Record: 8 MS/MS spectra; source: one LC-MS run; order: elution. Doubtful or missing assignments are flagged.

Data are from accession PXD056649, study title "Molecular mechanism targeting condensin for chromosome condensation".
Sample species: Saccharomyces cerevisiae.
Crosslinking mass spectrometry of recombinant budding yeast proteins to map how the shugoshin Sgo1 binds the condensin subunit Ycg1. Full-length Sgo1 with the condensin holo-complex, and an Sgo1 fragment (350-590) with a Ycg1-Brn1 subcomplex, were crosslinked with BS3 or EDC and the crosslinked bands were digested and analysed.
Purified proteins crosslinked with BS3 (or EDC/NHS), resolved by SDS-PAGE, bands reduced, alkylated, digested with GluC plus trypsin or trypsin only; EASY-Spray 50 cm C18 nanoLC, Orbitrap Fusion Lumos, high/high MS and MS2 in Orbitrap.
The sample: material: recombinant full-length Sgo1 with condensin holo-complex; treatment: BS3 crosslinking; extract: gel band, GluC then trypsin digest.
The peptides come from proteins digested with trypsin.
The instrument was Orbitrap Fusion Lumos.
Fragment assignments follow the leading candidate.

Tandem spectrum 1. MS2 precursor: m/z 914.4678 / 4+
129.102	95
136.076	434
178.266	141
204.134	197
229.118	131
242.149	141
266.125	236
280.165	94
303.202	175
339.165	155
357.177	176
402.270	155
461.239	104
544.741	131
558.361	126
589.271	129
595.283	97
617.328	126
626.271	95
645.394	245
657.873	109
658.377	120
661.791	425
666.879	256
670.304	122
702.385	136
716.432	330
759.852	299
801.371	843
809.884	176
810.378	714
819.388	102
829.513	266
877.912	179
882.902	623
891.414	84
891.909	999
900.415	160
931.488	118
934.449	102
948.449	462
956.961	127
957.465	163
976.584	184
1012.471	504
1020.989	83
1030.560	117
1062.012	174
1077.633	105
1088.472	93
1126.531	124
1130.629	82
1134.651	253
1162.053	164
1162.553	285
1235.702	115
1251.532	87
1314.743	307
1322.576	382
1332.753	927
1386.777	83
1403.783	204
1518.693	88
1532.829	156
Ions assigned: no assignments
Putative peptide: unknown

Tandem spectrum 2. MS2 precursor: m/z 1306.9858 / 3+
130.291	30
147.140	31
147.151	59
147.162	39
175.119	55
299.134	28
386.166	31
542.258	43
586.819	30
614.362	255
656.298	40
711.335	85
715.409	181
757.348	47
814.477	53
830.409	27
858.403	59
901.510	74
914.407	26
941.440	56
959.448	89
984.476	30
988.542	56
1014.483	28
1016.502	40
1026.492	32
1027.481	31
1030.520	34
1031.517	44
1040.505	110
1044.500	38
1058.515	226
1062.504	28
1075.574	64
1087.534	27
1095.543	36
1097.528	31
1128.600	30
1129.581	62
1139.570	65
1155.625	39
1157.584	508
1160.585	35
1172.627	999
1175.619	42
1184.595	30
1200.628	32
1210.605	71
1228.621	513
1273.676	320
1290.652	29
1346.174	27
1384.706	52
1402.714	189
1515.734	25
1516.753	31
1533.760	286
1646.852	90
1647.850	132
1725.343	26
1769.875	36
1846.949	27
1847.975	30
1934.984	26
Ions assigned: 175.119 [y1 +R]; 614.362 [y6]; 715.409 [y7 +T]; 814.477 [y8 +V]; 901.510 [y9 +S]; 988.542 [y10 +S]; 1075.574 [y11 +S]; 1172.627 [y12 +P]; 586.819 [y12^2]; 1273.676 [y13 +T]; 1402.714 [y14 +E]; 1533.760 [y15 +M]; 1646.852 [y16 +I]; 1846.949 [y18 +SL]; 1346.174 [y27^2]; 1769.875 [b17]; 1384.706 [y14-H2O]; 1515.734 [y15-H2O]; 984.476 [b19-H2O^2]; 1184.595 [b23-H2O^2]; 299.134 [internal PSN]; 386.166 [internal PSNS]; 542.258 [internal PSNSGV]; 1647.850 [y16 isotope]
Putative peptide: RKSSHDFTVVAPSNSGVN[Deamidated]TSSLIMETPSSSVTPAASLR
Confidence: 60%
Other contenders: RKSSHDFTVVAPSN[Deamidated]SGVNTSSLIMETPSSSVTPAASLR (prob. 25%); anything else (prob. 15%)

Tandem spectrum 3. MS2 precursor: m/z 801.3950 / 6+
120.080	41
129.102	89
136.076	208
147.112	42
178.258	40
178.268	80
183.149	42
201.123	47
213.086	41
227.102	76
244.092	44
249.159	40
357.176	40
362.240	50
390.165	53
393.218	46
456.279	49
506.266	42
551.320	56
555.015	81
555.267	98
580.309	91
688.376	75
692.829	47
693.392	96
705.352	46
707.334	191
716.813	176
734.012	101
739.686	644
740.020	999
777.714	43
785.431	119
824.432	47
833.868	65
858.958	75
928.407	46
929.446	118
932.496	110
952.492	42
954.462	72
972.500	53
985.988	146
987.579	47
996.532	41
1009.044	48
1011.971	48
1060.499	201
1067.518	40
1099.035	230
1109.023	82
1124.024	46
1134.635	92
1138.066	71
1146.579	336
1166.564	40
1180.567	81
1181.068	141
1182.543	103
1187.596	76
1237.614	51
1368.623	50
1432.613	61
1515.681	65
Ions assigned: 147.112 [y1 +K]; 362.240 [y3 +SK]; 705.352 [y6 +NND]; 1432.613 [y12]; 716.813 [y12^2]; 833.868 [y14^2 +PH]; 954.462 [y16^2 +LK]; 1011.971 [y17^2 +D]; 1060.499 [y18^2 +P]; 707.334 [y18^3]; 1109.023 [y19^2 +P]; 739.686 [y19^3]; 201.123 [b2 +IS]; 580.309 [b5 +IHE]; 693.392 [b6 +I]; 824.432 [b7 +M]; 952.492 [b8 +Q]; 1067.518 [b9 +D]; 1182.543 [b10 +D]; 1368.623 [b11 +W]; 1515.681 [b12 +F]; 929.446 [b15^2 +KVD]; 985.988 [b16^2 +L]; 1099.035 [b18^2 +PE]; 1180.567 [b19^2 +Y]; 129.102 [y1-H2O]; 213.086 [internal PD]; 227.102 [internal PE]; 244.092 [internal QD]; 390.165 [internal PEY]; 456.279 [internal KVDL]; 551.320 [internal PPDLK]; 688.376 [internal PDLKPH]; 120.080 [Imm-F]; 136.076 [Imm-Y]; 740.020 [y19^3 isotope]; 1181.068 [b19^2 isotope]
Putative peptide: ISIHEIMQDDWFKVDLPEYLLPPDLKPHPEEENENNDSKK isolated at M+1
Confidence: 99%
Calculated monoisotopic mass: 4801.3222 Da

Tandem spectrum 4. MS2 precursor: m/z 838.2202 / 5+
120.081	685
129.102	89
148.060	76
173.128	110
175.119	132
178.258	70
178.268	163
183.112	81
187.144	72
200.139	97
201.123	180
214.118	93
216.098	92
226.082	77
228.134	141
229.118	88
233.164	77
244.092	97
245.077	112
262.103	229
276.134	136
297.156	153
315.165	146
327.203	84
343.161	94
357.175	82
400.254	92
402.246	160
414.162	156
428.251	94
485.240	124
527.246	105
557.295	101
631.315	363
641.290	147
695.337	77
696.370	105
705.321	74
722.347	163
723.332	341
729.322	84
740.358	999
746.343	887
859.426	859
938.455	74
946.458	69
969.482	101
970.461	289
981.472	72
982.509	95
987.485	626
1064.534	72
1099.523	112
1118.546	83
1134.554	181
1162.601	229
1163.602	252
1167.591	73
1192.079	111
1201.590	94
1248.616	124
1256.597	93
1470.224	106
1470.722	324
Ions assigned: 175.119 [y1 +R]; 402.246 [y3 +NI]; 631.315 [y5 +ND]; 746.343 [y6 +D]; 859.426 [y7 +I]; 987.485 [y8 +Q]; 1134.554 [y9 +F]; 201.123 [b2 +VT]; 315.165 [b3 +N]; 428.251 [b4 +L]; 557.295 [b5 +E]; 981.472 [b8 +FNY]; 1470.722 [b12]; 1470.224 [b26^2]; 729.322 [y6-NH3]; 969.482 [y8-H2O]; 970.461 [y8-NH3]; 485.240 [y8-H2O^2]; 183.112 [b2-H2O]; 297.156 [b3-H2O]; 173.128 [a2]; 400.254 [a4]; 200.139 [internal NL-CO]; 216.098 [internal TN]; 228.134 [internal NL]; 229.118 [internal ID]; 276.134 [internal FQ]; 327.203 [internal TKP]; 343.161 [internal IDN]; 357.175 [internal NLE]; 120.081 [Imm-F]
Putative peptide: VTNLEFNYTKPYPNFEASFVHGVVGQLFQIDNDNIR isolated at M+1
Confidence: 90%
Calculated monoisotopic mass: 4185.0596 Da

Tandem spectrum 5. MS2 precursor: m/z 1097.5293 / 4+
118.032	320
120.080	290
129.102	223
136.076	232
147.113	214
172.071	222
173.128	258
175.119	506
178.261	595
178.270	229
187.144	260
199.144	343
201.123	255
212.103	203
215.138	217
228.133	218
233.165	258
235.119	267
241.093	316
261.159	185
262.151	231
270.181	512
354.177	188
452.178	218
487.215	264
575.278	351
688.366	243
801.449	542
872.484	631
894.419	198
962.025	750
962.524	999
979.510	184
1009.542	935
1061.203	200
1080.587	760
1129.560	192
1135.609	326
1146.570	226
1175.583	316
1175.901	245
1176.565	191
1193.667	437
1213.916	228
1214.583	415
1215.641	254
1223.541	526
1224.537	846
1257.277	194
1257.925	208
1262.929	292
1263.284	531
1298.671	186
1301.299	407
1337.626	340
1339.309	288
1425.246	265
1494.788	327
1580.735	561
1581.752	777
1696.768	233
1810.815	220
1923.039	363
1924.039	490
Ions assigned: 175.119 [y1 +R]; 262.151 [y2 +S]; 575.278 [y5 +SPE]; 688.366 [y6 +I]; 801.449 [y7 +I]; 872.484 [y8 +A]; 1009.542 [y9 +H]; 1080.587 [y10 +A]; 1193.667 [y11 +I]; 1494.788 [y14 +ETA]; 1923.039 [y18]; 962.025 [y18^2]; 1135.609 [y21^2 +PHI]; 1215.641 [y22^2 +C[Carbamidomethyl]]; 1146.570 [y31^3]; 1175.583 [y32^3 +S]; 1213.916 [y33^3 +D]; 1262.929 [y34^3 +F]; 172.071 [b2 +NG]; 487.215 [b5 +SLD]; 1298.671 [y24-H2O^2]; 241.093 [b3-H2O]; 354.177 [b4-H2O]; 1223.541 [b22-H2O^2]; 173.128 [internal SL-CO]; 201.123 [internal SL]; 233.165 [internal LF-CO]; 235.119 [internal PH]; 261.159 [internal LF]; 120.080 [Imm-F]; 962.524 [y18^2 isotope]; 1924.039 [y18 isotope]
Putative peptide: NGSLDLFDSEEDESPHAIC[Carbamidomethyl]PHIPAFIETAIAHAIISPESR isolated at M+1
Confidence: 90%
Calculated monoisotopic mass: 4385.0910 Da

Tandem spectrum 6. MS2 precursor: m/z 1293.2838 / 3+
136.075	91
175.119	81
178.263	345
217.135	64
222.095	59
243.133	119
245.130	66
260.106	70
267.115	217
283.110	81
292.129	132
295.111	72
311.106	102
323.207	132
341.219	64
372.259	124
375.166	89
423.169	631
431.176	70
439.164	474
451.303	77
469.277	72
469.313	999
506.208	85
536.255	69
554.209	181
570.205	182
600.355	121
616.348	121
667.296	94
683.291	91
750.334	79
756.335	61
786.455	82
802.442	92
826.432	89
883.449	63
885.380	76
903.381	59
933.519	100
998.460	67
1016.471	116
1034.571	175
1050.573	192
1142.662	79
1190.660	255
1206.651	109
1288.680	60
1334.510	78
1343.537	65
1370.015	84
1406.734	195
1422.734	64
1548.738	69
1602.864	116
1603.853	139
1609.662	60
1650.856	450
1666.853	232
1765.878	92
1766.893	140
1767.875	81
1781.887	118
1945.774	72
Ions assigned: 372.259 [y3 +PKK]; 469.313 [y4 +P]; 600.355 [y5 +M]; 786.455 [y7 +SV]; 933.519 [y8 +F]; 1034.571 [y9 +T]; 1190.660 [y11 +GV]; 1406.734 [y13 +SE]; 1650.856 [y15 +PF]; 1765.878 [y16 +D]; 883.449 [y16^2]; 295.111 [b2 +MY]; 423.169 [b3 +Q]; 554.209 [b4 +M]; 667.296 [b5 +I]; 1343.537 [b12]; 451.303 [y4-H2O]; 750.334 [b6-H2O]; 267.115 [a2]; 217.135 [internal MI-CO]; 243.133 [internal EL]; 245.130 [internal MI]; 260.106 [internal QM]; 292.129 [internal YQ]; 323.207 [internal PPK]; 431.176 [internal DSLD]; 536.255 [internal YQMI]; 136.075 [Imm-Y]; 1766.893 [y16 isotope]
Putative peptide: MYQMITM[Oxidation]GGNAELELVDSLDPFSEGVTFSVMPPKK
Confidence: 80%
Other contenders: M[Oxidation]YQMITMGGNAELELVDSLDPFSEGVTFSVMPPKK (prob. 5%); anything else (prob. 15%)

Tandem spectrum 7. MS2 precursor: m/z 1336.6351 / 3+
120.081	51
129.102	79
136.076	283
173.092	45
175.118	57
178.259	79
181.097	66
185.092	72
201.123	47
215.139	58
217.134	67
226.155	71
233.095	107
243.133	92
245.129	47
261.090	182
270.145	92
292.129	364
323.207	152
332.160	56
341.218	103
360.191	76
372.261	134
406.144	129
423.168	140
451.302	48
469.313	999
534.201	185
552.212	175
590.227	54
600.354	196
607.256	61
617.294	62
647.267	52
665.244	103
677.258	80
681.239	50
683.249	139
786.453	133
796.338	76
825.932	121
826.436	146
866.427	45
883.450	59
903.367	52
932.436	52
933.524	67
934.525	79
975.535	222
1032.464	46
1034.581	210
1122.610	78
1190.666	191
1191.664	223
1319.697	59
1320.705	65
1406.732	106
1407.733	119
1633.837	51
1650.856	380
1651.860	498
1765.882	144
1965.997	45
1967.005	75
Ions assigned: 372.261 [y3 +PKK]; 469.313 [y4 +P]; 600.354 [y5 +M]; 786.453 [y7 +SV]; 933.524 [y8 +F]; 1190.666 [y11 +GVT]; 1319.697 [y12 +E]; 1406.732 [y13 +S]; 1650.856 [y15 +PF]; 825.932 [y15^2]; 1765.882 [y16 +D]; 883.450 [y16^2]; 1965.997 [y18 +SL]; 261.090 [b2 +EM]; 552.212 [b4 +YQ]; 683.249 [b5 +M]; 796.338 [b6 +I]; 129.102 [y1-H2O]; 451.302 [y4-H2O]; 1633.837 [y15-NH3]; 406.144 [b3-H2O]; 534.201 [b4-H2O]; 665.244 [b5-H2O]; 233.095 [a2]; 201.123 [internal SL]; 215.139 [internal IT]; 217.134 [internal PF-CO]; 226.155 [internal PK]; 243.133 [internal EL]; 245.129 [internal PF]; 292.129 [internal YQ]; 323.207 [internal PPK]; 332.160 [internal PFS]; 423.168 [internal MYQ]; 617.294 [internal PFSEGV]; 120.081 [Imm-F]; 136.076 [Imm-Y]; 826.436 [y15^2 isotope]; 934.525 [y8 isotope]; 1191.664 [y11 isotope]; 1320.705 [y12 isotope]; 1407.733 [y13 isotope]; 1651.860 [y15 isotope]; 1967.005 [y18 isotope]
Putative peptide: EMYQMITM[Oxidation]GGNAELELVDSLDPFSEGVTFSVMPPKK isolated at M+1
Confidence: 90%
Calculated monoisotopic mass: 4005.8760 Da

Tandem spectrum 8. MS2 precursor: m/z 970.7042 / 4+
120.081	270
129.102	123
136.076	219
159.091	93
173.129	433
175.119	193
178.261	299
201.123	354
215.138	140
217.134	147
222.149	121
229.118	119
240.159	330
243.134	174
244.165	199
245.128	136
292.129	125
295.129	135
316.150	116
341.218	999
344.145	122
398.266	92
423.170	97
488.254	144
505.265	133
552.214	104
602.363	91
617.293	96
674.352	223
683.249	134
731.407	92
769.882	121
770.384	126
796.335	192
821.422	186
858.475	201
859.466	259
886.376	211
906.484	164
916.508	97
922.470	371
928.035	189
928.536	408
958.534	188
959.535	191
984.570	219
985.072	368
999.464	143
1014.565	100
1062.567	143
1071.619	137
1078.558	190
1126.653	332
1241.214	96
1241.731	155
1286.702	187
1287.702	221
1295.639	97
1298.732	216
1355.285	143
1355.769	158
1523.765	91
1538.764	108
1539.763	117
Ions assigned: 244.165 [y2 +PK]; 341.218 [y3 +P]; 488.254 [y4 +M[Oxidation]]; 674.352 [y6 +SV]; 821.422 [y7 +F]; 922.470 [y8 +T]; 1078.558 [y10 +GV]; 1538.764 [y14]; 769.882 [y14^2]; 552.214 [b4]; 683.249 [b5 +M]; 796.335 [b6 +I]; 129.102 [y1-H2O]; 858.475 [y8-CH4SO]; 1014.565 [y10-CH4SO]; 316.150 [internal DSL]; 423.170 [internal MYQ]; 617.293 [internal PFSEGV]; 120.081 [Imm-F]; 136.076 [Imm-Y]; 770.384 [y14^2 isotope]; 1539.763 [y14 isotope]
Putative peptide: EMYQMITMGGNAELELVDSLDPFSEGVTFSVM[Oxidation]PPK isolated at M+1
Confidence: 90%
Calculated monoisotopic mass: 3877.7810 Da